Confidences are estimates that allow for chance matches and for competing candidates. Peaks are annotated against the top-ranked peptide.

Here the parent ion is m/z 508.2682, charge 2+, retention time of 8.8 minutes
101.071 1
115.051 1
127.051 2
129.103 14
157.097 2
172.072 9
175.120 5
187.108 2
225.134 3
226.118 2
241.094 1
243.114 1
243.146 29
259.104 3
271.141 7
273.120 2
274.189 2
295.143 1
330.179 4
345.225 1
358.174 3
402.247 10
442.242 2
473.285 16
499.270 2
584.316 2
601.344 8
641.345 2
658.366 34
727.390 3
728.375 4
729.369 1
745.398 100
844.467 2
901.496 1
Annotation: 175.12 y1, 274.19 y2, 345.23 y3, 402.25 y4, 473.29 y5, 601.34 y6, 658.37 y7, 745.40 y8, 844.47 y9, 901.50 y10, 115.05 b2, 172.07 b3, 271.14 b4, 358.17 b5, 584.32 y6-NH3, 641.35 y7-NH3, 727.39 y8-H2O, 728.38 y8-NH3, 442.24 y10-H2O 2+, 243.15 a4, 330.18 a5, 499.27 parent-H2O 2+, 129.10 internal GV-CO, 157.10 internal GV, 187.11 internal VS, 273.12 internal SGQ, 101.07 imm(Q)
Sequences that fit:
#1 GGGVSGQAGAVR (confidence 99%)
Modified residues: none; Molecular formula: C40H70N16O15; Precursor mass error: +1.2 ppm; Cleavages seen: 10 of 11; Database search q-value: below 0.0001; Observed mass: 1014.522 Da; Residues the ladder does not order: none

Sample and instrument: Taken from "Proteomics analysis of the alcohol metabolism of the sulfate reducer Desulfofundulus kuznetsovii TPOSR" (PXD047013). The origin of the sample is Desulfofundulus sp. TPOSR. Sample conditions: strain: TPOSR (DSM 110707); genome: GCF_011393055.1; material: cells; treatment: lactate (20 mM) as electron donor; time: mid-exponential phase. For digestion, trypsin was used. Acquisition details: instrument Orbitrap Exploris 480, fragmentation HCD.